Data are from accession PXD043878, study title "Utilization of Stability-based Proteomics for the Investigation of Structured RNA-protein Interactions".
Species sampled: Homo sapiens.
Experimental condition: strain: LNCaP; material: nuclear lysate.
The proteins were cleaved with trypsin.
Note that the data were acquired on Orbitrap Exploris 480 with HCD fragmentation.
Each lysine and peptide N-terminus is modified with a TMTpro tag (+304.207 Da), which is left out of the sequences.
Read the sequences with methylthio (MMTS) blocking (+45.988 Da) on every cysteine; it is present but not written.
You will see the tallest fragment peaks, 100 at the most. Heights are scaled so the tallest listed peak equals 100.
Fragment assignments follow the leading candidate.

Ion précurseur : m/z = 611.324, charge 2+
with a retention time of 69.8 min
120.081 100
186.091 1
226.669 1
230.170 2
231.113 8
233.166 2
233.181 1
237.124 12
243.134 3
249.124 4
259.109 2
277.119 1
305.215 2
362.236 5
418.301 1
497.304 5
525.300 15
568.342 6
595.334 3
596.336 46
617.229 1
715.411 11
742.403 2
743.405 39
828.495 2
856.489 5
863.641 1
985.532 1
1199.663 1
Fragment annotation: y2 = 237.124, b1 = 362.236, b2 = 525.300, b3 = 596.336, b4 = 743.405, b5 = 856.489, b6 = 985.532, a2 = 497.304, a3 = 568.342, a4 = 715.411, a5 = 828.495, IE internal = 243.134, EF-28 internal = 249.124, EF-18 internal = 259.109, EF internal = 277.119, F immonium = 120.081, intact tag = 305.215
Suggested sequence: GYAFIEFA (99%)
Formula: C54[13C]7H85N9[15N]2O15 | Calculated monoisotopic mass: 1220.6402 Da | Share of listed intensity explained: 91% | Bond coverage: 6 of 7 | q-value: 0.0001 | Protein's organism: Homo sapiens | Peptide ends: one end was not made by the enzyme